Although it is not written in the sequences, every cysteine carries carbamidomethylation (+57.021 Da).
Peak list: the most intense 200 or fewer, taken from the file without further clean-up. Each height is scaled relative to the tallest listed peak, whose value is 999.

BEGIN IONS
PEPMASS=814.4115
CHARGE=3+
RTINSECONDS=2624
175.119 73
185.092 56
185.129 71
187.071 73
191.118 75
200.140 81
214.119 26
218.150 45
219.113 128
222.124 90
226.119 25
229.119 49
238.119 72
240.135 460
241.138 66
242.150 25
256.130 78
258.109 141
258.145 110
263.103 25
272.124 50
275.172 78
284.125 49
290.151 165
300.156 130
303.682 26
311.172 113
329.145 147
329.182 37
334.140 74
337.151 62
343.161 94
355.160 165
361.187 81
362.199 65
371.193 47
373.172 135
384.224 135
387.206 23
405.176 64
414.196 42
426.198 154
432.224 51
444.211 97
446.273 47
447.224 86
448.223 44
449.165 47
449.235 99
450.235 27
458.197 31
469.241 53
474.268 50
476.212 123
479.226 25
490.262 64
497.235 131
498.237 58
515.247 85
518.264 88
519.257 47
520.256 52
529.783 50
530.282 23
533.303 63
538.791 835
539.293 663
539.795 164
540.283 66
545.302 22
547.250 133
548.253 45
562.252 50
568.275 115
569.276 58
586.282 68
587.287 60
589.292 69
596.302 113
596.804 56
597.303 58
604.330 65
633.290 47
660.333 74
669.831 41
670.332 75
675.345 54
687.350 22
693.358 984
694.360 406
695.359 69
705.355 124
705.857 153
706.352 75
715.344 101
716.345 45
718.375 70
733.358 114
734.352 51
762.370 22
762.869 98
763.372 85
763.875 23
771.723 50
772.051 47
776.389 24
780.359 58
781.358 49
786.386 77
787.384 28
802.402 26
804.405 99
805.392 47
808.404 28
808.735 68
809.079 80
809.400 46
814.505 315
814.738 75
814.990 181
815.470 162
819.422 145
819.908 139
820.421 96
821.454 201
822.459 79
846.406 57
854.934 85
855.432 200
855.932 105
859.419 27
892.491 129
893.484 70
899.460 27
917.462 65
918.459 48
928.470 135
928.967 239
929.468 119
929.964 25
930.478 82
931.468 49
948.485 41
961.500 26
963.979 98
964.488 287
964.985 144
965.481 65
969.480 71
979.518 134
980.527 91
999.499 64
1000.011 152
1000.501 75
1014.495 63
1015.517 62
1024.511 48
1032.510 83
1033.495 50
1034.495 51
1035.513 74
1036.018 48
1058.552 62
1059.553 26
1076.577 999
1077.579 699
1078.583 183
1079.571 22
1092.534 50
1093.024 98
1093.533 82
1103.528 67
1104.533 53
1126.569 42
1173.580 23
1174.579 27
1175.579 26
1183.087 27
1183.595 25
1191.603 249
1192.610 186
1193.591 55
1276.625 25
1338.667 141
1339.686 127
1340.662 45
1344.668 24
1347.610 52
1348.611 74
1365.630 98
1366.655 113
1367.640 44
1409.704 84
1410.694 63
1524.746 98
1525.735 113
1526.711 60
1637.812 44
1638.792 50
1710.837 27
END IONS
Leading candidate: EKDAAAFALDAFDPSAKPFSSGAK (prob. 0.99)
Modifications: none
Monoisotopic mass: 2440.1911 Da
Cleavages seen: 21 of 23
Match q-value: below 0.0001
Neutral mass: 2440.213 Da
Order not fixed by the main ion series: E1-K2, A23-K24
Labelled peaks: internal PS at 185.092; internal AL at 185.129; internal DA at 187.071; internal AF-CO at 191.118; y2-H2O+ at 200.140; internal AAA at 214.119; y2+ at 218.150; internal AF at 219.113; internal LD at 229.119; internal PSA-H2O at 238.119; b2-H2O+ at 240.135; b2-H2O+ isotope at 241.138; internal PSA at 256.130; internal DAA at 258.109; b2+ at 258.145; internal FD at 263.103; y3+ at 275.172; internal AAF at 290.151; internal ALD at 300.156; internal DAAA at 329.145; internal DAF at 334.140; b3-H2O+ at 355.160; internal AAAF at 361.187; y4+ at 362.199; internal ALDA at 371.193; b3+ at 373.172; internal PSAK at 384.224; b4-H2O+ at 426.198; b4+ at 444.211; internal FALD at 447.224; internal DAFD at 449.165; y5+ at 449.235; y5+ isotope at 450.235; internal PFSSG at 476.212; y10++ at 490.262; b5-H2O+ at 497.235; b5-H2O+ isotope at 498.237; b5+ at 515.247; y11-H2O++ at 529.783; y11-H2O++ isotope at 530.282; y11++ at 538.791; y11++ isotope at 539.293; y11++ 2nd isotope at 539.795; internal PFSSGA at 547.250; internal PFSSGA isotope at 548.253; b6-H2O+ at 568.275; b6-H2O+ isotope at 569.276; b6+ at 586.282; y6+ at 596.302; y6+ isotope at 597.303; y13++ at 669.831; y7-H2O+ at 675.345; y7+ at 693.358; y7+ isotope at 694.360; y7+ 2nd isotope at 695.359; y14++ at 705.355; y14++ isotope at 705.857; y14++ 2nd isotope at 706.352; b7-H2O+ at 715.344; b7-H2O+ isotope at 716.345; b7+ at 733.358; y15++ at 762.869; y15++ isotope at 763.372; y15++ 2nd isotope at 763.875; b8-H2O+ at 786.386; b8-H2O+ isotope at 787.384; prec-H2O+++ at 808.404; prec-NH3+++ at 808.735; y16++ at 819.422; y8+ at 821.454; y8+ isotope at 822.459; y17-NH3++ at 846.406; y17++ at 854.934; y9+ at 892.491; b9-H2O+ at 899.460; b9+ at 917.462; b9+ isotope at 918.459; y18++ at 928.470; y18++ isotope at 928.967; y18++ 2nd isotope at 929.468; y18++ 3rd isotope at 929.964; y10-H2O+ at 961.500; y19++ at 963.979; y10+ at 979.518; y10+ isotope at 980.527; y20++ at 999.499; b10-H2O+ at 1014.495; b10+ at 1032.510; y11-H2O+ at 1058.552; y11-H2O+ isotope at 1059.553; y11+ at 1076.577; y11+ isotope at 1077.579; y11+ 2nd isotope at 1078.583; y22++ at 1092.534; b11+ at 1103.528; b11+ isotope at 1104.533; y12-H2O+ at 1173.580; y12-NH3+ at 1174.579; y12-NH3+ isotope at 1175.579; y12+ at 1191.603; y12+ isotope at 1192.610; y13+ at 1338.667; b13-H2O+ at 1347.610; b13-NH3+ at 1348.611; b13+ at 1365.630; y14+ at 1409.704; y15+ at 1524.746; y16+ at 1637.812

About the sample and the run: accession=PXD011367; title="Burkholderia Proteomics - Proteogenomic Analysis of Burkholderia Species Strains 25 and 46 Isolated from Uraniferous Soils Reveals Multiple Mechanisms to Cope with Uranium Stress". Material from Burkholderia sp. H5.7(2011) was analysed. Conditions of this sample: strain: SRS-46; genome: SAMN08567954; material: cells; treatment: untreated (no uranium); dose: 0 µM uranium; time: 1 day; medium: 4 M medium with 0.04% yeast extract. Cleaved with trypsin. Instrument: Q Exactive.